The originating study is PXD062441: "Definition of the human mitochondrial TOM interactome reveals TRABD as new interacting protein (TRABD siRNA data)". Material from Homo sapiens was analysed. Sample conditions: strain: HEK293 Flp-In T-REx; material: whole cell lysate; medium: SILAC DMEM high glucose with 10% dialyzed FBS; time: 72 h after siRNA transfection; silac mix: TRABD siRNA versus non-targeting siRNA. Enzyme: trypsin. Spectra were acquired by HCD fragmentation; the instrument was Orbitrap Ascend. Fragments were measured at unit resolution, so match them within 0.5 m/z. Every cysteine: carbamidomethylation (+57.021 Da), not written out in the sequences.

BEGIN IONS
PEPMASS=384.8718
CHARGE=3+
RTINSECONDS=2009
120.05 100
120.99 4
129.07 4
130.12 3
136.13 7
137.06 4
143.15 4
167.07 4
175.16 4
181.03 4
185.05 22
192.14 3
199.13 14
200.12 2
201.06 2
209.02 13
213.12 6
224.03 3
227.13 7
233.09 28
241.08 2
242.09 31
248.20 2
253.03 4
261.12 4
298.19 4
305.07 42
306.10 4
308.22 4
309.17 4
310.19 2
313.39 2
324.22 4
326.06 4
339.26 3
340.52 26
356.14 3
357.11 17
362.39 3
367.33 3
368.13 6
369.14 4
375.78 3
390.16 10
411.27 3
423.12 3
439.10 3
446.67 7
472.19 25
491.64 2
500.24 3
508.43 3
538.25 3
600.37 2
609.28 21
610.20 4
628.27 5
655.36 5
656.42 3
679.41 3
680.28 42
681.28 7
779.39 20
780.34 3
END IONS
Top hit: FLIVAHDDGR[Label:13C(6)15N(4)]
Confidence: 99%
Calculated monoisotopic mass: 1151.5963 Da | Mass error: -2.3 ppm | Cleavages seen: 8 of 9 | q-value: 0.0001 | Protein: Fascin (FSCN1, Q16658) | Position in protein: 91-100 | Organism: Homo sapiens
Annotated peaks: 185.05 y1; 242.09 y2; 357.11 y3; 472.19 y4; 609.28 y5; 305.07 y5^2; 680.28 y6; 340.52 y6^2; 779.39 y7; 390.16 y7^2; 446.67 y8^2; 261.12 b2; 167.07 y1-H2O; 233.09 a2; 120.05 imm(F); 610.20 y5 isotope; 780.34 y7 isotope